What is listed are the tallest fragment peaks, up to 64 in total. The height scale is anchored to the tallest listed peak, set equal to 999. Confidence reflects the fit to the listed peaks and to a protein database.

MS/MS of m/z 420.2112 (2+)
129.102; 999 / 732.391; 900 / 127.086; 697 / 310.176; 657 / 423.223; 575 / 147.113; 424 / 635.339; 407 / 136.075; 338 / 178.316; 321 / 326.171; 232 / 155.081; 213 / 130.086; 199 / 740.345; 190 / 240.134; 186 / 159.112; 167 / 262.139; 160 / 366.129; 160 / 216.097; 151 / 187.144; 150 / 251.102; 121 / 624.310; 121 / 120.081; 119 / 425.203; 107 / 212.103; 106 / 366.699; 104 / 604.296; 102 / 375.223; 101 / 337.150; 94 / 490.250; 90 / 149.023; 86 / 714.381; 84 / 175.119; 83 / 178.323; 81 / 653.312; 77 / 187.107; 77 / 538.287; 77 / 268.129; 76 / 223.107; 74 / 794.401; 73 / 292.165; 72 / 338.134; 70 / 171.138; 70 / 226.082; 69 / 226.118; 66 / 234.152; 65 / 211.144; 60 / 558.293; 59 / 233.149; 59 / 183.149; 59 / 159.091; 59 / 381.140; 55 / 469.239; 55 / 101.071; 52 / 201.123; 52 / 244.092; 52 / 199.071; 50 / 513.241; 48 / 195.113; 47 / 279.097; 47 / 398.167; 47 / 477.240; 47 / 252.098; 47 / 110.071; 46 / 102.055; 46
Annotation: 147.11 -> y1 | 262.14 -> y2 | 375.22 -> y3 | 490.25 -> y4 | 653.31 -> y5 | 740.35 -> y6 | 187.11 -> b2 | 129.10 -> y1-H2O | 130.09 -> y1-NH3 | 159.11 -> a2 | 136.08 -> imm Y
Best candidate: VSYDIDK (0.95)
Chemical formula: C37H58N8O14
Matched intensity: 27%
Bonds covered: 6 of 6
Precursor neutral mass: 838.408 Da
Order not fixed by the main ion series: none

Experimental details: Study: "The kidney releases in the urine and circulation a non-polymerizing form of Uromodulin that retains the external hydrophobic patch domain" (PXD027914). Sample details: organism: Homo sapiens; method: Orbitrap Fusion Lumos, trypsin digest, EThcD. Protease for the digest: trypsin. Fragmentation method: HCD.